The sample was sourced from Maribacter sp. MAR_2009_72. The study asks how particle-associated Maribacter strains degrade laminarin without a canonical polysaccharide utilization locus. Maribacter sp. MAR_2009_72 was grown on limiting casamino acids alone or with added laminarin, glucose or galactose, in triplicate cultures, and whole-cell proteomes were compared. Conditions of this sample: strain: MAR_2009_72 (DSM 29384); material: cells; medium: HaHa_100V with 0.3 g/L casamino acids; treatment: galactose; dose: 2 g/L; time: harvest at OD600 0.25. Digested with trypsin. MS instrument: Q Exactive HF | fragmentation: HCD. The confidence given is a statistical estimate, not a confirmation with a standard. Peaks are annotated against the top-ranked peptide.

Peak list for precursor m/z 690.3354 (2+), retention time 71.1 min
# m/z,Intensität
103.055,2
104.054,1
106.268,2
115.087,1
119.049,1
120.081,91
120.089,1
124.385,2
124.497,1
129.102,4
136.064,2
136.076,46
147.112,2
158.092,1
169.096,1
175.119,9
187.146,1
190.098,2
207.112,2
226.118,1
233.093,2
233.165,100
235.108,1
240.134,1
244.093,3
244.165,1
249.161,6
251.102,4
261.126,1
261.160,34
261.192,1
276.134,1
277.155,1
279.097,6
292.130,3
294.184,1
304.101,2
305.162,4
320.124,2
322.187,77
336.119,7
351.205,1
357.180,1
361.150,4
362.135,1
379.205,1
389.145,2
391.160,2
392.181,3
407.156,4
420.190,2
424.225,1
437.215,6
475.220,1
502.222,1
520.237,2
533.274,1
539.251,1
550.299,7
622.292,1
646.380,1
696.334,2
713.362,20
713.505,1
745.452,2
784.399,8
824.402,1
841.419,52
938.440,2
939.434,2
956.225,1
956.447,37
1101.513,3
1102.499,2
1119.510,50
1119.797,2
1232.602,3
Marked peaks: y1 at 175.119, y2 at 322.187, y3 at 437.215, y4 at 550.299, y5 at 713.362, y5++ at 357.180, y6 at 784.399, y7 at 841.419, y8 at 956.447, y9 at 1119.510, y10 at 1232.602, b2 at 261.160, b3 at 424.225, b4 at 539.251, y1-NH3 at 158.092, y2-NH3 at 305.162, y3-NH3 at 420.190, y4-NH3 at 533.274, y5-NH3 at 696.334, y8-H2O at 938.440, a2 at 233.165, int. AY-CO at 207.112, int. AY at 235.108, int. DGA at 244.093, int. LY-CO at 249.161, int. YD-CO at 251.102, int. LY at 277.155, int. YD at 279.097, int. GAY at 292.130, int. YDG at 336.119, int. LYD at 392.181, int. YDGA at 407.156, Imm-F at 120.081, Imm-Y at 136.076
Interpretation: FLYDGAYLDFR - confident
Calculated mass: 1378.6558 Da; Error: +0.4 ppm; Bond coverage: 10 of 10; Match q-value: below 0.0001; Measured neutral mass: 1378.656 Da; Order not fixed by the main ion series: none